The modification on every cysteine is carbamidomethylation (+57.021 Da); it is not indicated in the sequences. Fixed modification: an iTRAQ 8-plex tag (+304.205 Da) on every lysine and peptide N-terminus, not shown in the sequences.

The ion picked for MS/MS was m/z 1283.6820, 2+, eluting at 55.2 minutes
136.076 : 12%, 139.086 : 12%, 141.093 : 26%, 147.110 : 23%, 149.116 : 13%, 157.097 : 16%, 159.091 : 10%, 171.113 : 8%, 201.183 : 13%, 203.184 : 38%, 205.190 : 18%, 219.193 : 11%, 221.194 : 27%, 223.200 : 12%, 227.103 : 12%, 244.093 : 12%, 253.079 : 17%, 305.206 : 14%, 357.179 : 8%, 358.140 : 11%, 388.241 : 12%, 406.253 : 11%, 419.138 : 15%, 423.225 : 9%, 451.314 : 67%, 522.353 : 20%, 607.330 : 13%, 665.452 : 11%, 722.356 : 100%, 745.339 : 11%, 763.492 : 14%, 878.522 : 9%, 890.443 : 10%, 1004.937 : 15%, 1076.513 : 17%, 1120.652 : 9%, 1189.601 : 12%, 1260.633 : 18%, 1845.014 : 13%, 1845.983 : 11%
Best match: TSNDPAGELAWLEDQLAK, probability 99%
Molecular formula: C99[13C]14H180N28[15N]2O37; Monoisotopic mass: 2565.3536 Da; Share of listed intensity explained: 48%; Bonds covered: 12 of 17; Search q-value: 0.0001; Source protein: Sphingomyelin phosphodiesterase (C7M84_010763, A0A423T323); Precursor neutral mass: 2565.349 Da; Termini: one end was not made by the enzyme
Labelled peaks: y1 = 451.314, y2 = 522.353, y4 = 763.492, y5 = 878.522, y7 = 1120.652, y14 = 1845.014, b1 = 406.253, b3 = 607.330, b4 = 722.356, b6 = 890.443, b8 = 1076.513, b9 = 1189.601, b10 = 1260.633, internal-DQ = 244.093, internal-DQL = 357.179, imm W = 159.091

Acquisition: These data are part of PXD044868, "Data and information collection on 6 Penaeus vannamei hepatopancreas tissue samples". Sample organism: Penaeus vannamei. Conditions of this sample: material: hepatopancreas; treatment: white spot syndrome virus infection; time: 12 h post infection. For digestion, trypsin was used. The mass spectrometer was Q Exactive HF.